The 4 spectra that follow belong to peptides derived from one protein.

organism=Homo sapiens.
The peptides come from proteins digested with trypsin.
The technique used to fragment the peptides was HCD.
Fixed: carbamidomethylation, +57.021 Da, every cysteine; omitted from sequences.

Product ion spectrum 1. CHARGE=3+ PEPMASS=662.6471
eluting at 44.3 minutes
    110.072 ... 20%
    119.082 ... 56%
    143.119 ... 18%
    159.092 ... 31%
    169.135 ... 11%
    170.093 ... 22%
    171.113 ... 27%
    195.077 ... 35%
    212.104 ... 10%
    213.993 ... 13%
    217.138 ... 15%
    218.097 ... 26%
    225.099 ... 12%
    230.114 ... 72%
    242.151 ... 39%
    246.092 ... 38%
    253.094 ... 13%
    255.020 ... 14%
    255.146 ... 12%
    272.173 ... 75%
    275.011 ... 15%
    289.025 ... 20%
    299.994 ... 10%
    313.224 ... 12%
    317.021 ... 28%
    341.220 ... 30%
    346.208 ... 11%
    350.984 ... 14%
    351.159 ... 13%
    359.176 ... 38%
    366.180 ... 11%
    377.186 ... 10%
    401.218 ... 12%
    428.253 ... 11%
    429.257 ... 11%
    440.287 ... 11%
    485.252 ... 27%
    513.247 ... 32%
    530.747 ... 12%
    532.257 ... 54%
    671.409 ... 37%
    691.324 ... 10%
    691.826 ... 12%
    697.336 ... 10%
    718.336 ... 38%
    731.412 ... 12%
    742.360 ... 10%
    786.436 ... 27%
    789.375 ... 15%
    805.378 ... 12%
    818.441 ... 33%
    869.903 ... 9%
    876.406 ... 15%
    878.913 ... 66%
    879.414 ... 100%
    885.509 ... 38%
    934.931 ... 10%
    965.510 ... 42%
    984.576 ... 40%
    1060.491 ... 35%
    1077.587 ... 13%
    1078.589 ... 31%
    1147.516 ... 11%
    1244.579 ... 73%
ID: TQFLDHPSPSSAWMEPR
Certainty: 0.99
Other candidates: none close
Annotation:
    110.072 ... 20% Imm-H
    119.082 ... 56% ?
    143.119 ... 18% ?
    159.092 ... 31% Imm-W
    169.135 ... 11% ?
    170.093 ... 22% ?
    171.113 ... 27% ?
    195.077 ... 35% ?
    212.104 ... 10% b2-H2O
    213.993 ... 13% ?
    217.138 ... 15% ?
    218.097 ... 26% ?
    225.099 ... 12% ?
    230.114 ... 72% b2
    242.151 ... 39% ?
    246.092 ... 38% ?
    253.094 ... 13% ?
    255.020 ... 14% ?
    255.146 ... 12% y2-NH3
    272.173 ... 75% y2
    275.011 ... 15% ?
    289.025 ... 20% ?
    299.994 ... 10% ?
    313.224 ... 12% ?
    317.021 ... 28% ?
    341.220 ... 30% ?
    346.208 ... 11% ?
    350.984 ... 14% ?
    351.159 ... 13% y5-NH3++
    359.176 ... 38% b3-H2O
    366.180 ... 11% internal LDH
    377.186 ... 10% b3
    401.218 ... 12% y3
    428.253 ... 11% ?
    429.257 ... 11% ?
    440.287 ... 11% ?
    485.252 ... 27% ?
    513.247 ... 32% internal FLDH
    530.747 ... 12% y9++
    532.257 ... 54% y4
    671.409 ... 37% ?
    691.324 ... 10% y12++
    691.826 ... 12% y12++ isotope
    697.336 ... 10% ?
    718.336 ... 38% y5
    731.412 ... 12% ?
    742.360 ... 10% b6
    786.436 ... 27% ?
    789.375 ... 15% y6
    805.378 ... 12% y14++
    818.441 ... 33% ?
    869.903 ... 9% y15-H2O++
    876.406 ... 15% y7
    878.913 ... 66% y15++
    879.414 ... 100% y15++ isotope
    885.509 ... 38% ?
    934.931 ... 10% ?
    965.510 ... 42% ?
    984.576 ... 40% ?
    1060.491 ... 35% y9
    1077.587 ... 13% ?
    1078.589 ... 31% ?
    1147.516 ... 11% y10
    1244.579 ... 73% y11

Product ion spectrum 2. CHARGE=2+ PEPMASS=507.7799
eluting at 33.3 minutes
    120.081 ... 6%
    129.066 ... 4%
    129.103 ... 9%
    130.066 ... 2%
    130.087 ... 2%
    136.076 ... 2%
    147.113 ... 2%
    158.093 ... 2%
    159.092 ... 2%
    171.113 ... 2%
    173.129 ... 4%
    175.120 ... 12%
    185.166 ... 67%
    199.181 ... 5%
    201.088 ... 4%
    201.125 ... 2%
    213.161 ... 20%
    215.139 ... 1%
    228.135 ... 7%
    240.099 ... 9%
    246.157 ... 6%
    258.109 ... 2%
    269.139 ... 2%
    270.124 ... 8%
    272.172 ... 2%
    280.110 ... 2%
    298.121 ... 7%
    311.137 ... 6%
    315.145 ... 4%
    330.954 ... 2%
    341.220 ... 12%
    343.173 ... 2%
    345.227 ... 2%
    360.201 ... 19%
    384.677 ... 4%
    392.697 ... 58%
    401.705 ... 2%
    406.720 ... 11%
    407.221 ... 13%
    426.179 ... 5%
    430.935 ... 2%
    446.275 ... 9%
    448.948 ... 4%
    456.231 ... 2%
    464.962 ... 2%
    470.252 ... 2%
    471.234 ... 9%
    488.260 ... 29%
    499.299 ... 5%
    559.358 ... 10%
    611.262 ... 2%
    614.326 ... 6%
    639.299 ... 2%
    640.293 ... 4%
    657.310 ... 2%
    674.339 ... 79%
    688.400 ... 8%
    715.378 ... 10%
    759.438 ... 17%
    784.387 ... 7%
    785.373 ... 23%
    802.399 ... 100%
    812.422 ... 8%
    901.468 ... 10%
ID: LVQWQNAR
Certainty: 0.99
Other candidates: none close
Annotation:
    120.081 ... 6% ?
    129.066 ... 4% ?
    129.103 ... 9% ?
    130.066 ... 2% ?
    130.087 ... 2% ?
    136.076 ... 2% ?
    147.113 ... 2% ?
    158.093 ... 2% y1-NH3
    159.092 ... 2% Imm-W
    171.113 ... 2% ?
    173.129 ... 4% ?
    175.120 ... 12% y1
    185.166 ... 67% a2
    199.181 ... 5% ?
    201.088 ... 4% ?
    201.125 ... 2% ?
    213.161 ... 20% b2
    215.139 ... 1% ?
    228.135 ... 7% internal VQ
    240.099 ... 9% ?
    246.157 ... 6% y2
    258.109 ... 2% ?
    269.139 ... 2% ?
    270.124 ... 8% ?
    272.172 ... 2% ?
    280.110 ... 2% ?
    298.121 ... 7% ?
    311.137 ... 6% ?
    315.145 ... 4% internal QW
    330.954 ... 2% ?
    341.220 ... 12% b3
    343.173 ... 2% y3-NH3
    345.227 ... 2% ?
    360.201 ... 19% y3
    384.677 ... 4% ?
    392.697 ... 58% ?
    401.705 ... 2% y6++
    406.720 ... 11% ?
    407.221 ... 13% ?
    426.179 ... 5% ?
    430.935 ... 2% ?
    446.275 ... 9% ?
    448.948 ... 4% ?
    456.231 ... 2% ?
    464.962 ... 2% ?
    470.252 ... 2% y4-H2O
    471.234 ... 9% y4-NH3
    488.260 ... 29% y4
    499.299 ... 5% ?
    559.358 ... 10% ?
    611.262 ... 2% ?
    614.326 ... 6% ?
    639.299 ... 2% ?
    640.293 ... 4% ?
    657.310 ... 2% y5-NH3
    674.339 ... 79% y5
    688.400 ... 8% ?
    715.378 ... 10% ?
    759.438 ... 17% ?
    784.387 ... 7% ?
    785.373 ... 23% y6-NH3
    802.399 ... 100% y6
    812.422 ... 8% ?
    901.468 ... 10% y7

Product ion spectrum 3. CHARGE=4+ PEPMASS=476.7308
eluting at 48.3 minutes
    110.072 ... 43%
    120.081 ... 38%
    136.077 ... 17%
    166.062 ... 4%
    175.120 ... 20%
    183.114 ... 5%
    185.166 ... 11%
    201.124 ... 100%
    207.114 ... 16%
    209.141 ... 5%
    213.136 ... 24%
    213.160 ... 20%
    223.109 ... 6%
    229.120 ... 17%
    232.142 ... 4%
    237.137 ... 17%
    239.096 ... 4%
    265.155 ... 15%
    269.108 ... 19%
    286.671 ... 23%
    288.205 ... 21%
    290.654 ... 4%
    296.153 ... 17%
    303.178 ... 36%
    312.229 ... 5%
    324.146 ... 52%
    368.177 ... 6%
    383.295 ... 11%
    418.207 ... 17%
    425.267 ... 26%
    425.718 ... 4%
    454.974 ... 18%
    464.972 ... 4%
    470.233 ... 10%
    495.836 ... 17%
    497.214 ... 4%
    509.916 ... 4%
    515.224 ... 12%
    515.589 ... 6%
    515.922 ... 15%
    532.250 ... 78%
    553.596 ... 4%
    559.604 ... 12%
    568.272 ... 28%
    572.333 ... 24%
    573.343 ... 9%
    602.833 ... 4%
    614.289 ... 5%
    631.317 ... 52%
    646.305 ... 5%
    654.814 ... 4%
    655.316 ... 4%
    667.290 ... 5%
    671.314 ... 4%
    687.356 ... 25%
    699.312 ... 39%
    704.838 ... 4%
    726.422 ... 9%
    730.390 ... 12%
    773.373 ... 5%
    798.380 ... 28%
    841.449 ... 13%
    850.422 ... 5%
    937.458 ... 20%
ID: DLMHVHSFSYDFHLR
Certainty: 0.99
Other candidates: none close
Annotation:
    110.072 ... 43% Imm-H
    120.081 ... 38% Imm-F
    136.077 ... 17% Imm-Y
    166.062 ... 4% ?
    175.120 ... 20% y1
    183.114 ... 5% ?
    185.166 ... 11% ?
    201.124 ... 100% a2
    207.114 ... 16% ?
    209.141 ... 5% ?
    213.136 ... 24% y3++
    213.160 ... 20% ?
    223.109 ... 6% ?
    229.120 ... 17% b2
    232.142 ... 4% ?
    237.137 ... 17% ?
    239.096 ... 4% ?
    265.155 ... 15% ?
    269.108 ... 19% ?
    286.671 ... 23% y4++
    288.205 ... 21% y2
    290.654 ... 4% ?
    296.153 ... 17% ?
    303.178 ... 36% ?
    312.229 ... 5% ?
    324.146 ... 52% ?
    368.177 ... 6% internal MHV
    383.295 ... 11% ?
    418.207 ... 17% ?
    425.267 ... 26% y3
    425.718 ... 4% y6++
    454.974 ... 18% ?
    464.972 ... 4% ?
    470.233 ... 10% ?
    495.836 ... 17% ?
    497.214 ... 4% ?
    509.916 ... 4% ?
    515.224 ... 12% ?
    515.589 ... 6% y12+++
    515.922 ... 15% ?
    532.250 ... 78% ?
    553.596 ... 4% ?
    559.604 ... 12% ?
    568.272 ... 28% ?
    572.333 ... 24% y4
    573.343 ... 9% ?
    602.833 ... 4% ?
    614.289 ... 5% ?
    631.317 ... 52% ?
    646.305 ... 5% y10-NH3++
    654.814 ... 4% y10++
    655.316 ... 4% y10++ isotope
    667.290 ... 5% ?
    671.314 ... 4% ?
    687.356 ... 25% y5
    699.312 ... 39% ?
    704.838 ... 4% ?
    726.422 ... 9% ?
    730.390 ... 12% ?
    773.373 ... 5% ?
    798.380 ... 28% ?
    841.449 ... 13% ?
    850.422 ... 5% y6
    937.458 ... 20% y7

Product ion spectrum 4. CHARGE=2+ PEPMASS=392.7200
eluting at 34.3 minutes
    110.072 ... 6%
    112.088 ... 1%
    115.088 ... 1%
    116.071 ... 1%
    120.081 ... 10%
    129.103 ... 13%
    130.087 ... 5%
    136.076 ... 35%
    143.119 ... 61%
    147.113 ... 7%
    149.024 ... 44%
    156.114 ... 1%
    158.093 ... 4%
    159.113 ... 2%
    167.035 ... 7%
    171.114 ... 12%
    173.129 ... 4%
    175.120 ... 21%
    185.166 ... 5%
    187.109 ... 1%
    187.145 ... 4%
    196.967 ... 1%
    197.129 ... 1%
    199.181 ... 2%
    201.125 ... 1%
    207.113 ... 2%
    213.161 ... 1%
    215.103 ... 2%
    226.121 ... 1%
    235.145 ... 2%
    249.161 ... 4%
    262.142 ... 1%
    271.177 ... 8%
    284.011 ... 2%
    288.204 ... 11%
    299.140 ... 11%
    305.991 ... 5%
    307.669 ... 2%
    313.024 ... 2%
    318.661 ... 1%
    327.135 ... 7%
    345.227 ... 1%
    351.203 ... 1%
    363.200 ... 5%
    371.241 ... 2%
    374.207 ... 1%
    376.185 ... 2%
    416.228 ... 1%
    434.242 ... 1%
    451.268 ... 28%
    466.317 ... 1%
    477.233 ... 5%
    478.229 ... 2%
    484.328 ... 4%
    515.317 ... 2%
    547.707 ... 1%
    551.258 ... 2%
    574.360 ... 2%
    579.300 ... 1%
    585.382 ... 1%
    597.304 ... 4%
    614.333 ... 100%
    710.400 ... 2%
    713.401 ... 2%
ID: AVYYLR
Certainty: 0.90
Other candidates: none close
Annotation:
    110.072 ... 6% ?
    112.088 ... 1% Imm-R-NH3
    115.088 ... 1% ?
    116.071 ... 1% ?
    120.081 ... 10% ?
    129.103 ... 13% ?
    130.087 ... 5% ?
    136.076 ... 35% Imm-Y
    143.119 ... 61% a2
    147.113 ... 7% ?
    149.024 ... 44% ?
    156.114 ... 1% ?
    158.093 ... 4% y1-NH3
    159.113 ... 2% ?
    167.035 ... 7% ?
    171.114 ... 12% b2
    173.129 ... 4% ?
    175.120 ... 21% y1
    185.166 ... 5% ?
    187.109 ... 1% ?
    187.145 ... 4% ?
    196.967 ... 1% ?
    197.129 ... 1% ?
    199.181 ... 2% ?
    201.125 ... 1% ?
    207.113 ... 2% ?
    213.161 ... 1% ?
    215.103 ... 2% ?
    226.121 ... 1% ?
    235.145 ... 2% ?
    249.161 ... 4% ?
    262.142 ... 1% ?
    271.177 ... 8% y2-NH3
    284.011 ... 2% ?
    288.204 ... 11% y2
    299.140 ... 11% internal YY-CO
    305.991 ... 5% ?
    307.669 ... 2% y4++
    313.024 ... 2% ?
    318.661 ... 1% ?
    327.135 ... 7% internal YY
    345.227 ... 1% ?
    351.203 ... 1% ?
    363.200 ... 5% ?
    371.241 ... 2% ?
    374.207 ... 1% ?
    376.185 ... 2% ?
    416.228 ... 1% ?
    434.242 ... 1% y3-NH3
    451.268 ... 28% y3
    466.317 ... 1% ?
    477.233 ... 5% ?
    478.229 ... 2% ?
    484.328 ... 4% ?
    515.317 ... 2% ?
    547.707 ... 1% ?
    551.258 ... 2% ?
    574.360 ... 2% ?
    579.300 ... 1% ?
    585.382 ... 1% ?
    597.304 ... 4% y4-NH3
    614.333 ... 100% y4
    710.400 ... 2% ?
    713.401 ... 2% y5

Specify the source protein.
KICSTOR complex protein SZT2 (SZT2, Q5T011).